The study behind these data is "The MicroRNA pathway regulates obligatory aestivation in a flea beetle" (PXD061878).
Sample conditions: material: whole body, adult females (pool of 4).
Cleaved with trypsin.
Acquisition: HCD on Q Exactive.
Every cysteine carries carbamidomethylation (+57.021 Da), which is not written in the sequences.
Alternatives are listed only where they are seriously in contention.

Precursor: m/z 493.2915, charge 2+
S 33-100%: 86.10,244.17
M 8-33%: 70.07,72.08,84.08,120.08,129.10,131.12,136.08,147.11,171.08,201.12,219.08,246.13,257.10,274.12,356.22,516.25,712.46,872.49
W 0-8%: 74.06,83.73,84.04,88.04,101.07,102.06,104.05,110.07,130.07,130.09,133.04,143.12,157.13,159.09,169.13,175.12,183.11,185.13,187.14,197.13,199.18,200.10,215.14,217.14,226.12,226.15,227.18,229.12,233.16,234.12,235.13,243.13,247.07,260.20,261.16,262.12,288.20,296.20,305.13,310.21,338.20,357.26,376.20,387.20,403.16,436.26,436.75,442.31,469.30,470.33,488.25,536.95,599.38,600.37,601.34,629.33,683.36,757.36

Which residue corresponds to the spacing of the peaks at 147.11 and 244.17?
The gap comes to 97.06. The residue that fits is proline (P), residue mass 97.05.

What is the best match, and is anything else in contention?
{"LCLELLPK": "99%"}

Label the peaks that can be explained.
{"147.11": "y1", "244.17": "y2", "470.33": "y4", "599.38": "y5", "712.46": "y6", "872.49": "y7", "436.75": "y7++", "274.12": "b2", "387.20": "b3", "516.25": "b4", "629.33": "b5", "129.10": "y1-H2O", "130.09": "y1-NH3", "226.15": "y2-H2O", "246.13": "a2", "488.25": "a4", "601.34": "a5", "199.18": "int. LL-CO", "215.14": "int. LE-CO", "227.18": "int. LL", "243.13": "int. LE", "338.20": "int. LEL-H2O", "356.22": "int. LEL", "403.16": "int. CLE", "469.30": "int. LELL", "70.07": "immonium P", "84.04": "immonium E-H2O", "84.08": "immonium K-NH3", "86.10": "immonium L/I", "102.06": "immonium E", "133.04": "immonium C(cam)"}